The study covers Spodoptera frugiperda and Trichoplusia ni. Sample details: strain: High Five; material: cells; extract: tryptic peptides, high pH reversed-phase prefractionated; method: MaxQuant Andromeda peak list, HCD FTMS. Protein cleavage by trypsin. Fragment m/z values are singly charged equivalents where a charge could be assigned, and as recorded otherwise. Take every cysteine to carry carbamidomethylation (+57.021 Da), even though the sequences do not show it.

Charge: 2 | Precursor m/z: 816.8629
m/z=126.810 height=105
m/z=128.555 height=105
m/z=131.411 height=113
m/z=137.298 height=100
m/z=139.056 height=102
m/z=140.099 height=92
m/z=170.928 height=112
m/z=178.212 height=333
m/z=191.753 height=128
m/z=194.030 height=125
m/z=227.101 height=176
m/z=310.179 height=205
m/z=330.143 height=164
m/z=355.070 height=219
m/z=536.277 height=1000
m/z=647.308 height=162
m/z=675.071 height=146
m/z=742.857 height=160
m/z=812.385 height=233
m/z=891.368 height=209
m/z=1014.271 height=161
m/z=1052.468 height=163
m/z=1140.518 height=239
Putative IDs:
* SNQYAQEFEPEYK | 0.90
Formula: C73H101N17O26
Theoretical neutral mass: 1631.7104 Da
Intensity explained: 51%
Neutral mass: 1631.711 Da
Cleavage: one end was not made by the enzyme
Peak annotations: EP internal (227.101) | y2 (310.179) | b3 (330.143) | y4 (536.277) | y5-H2O (647.308) | y6 (812.385) | y8-NH3 (1052.468) | y9 (1140.518)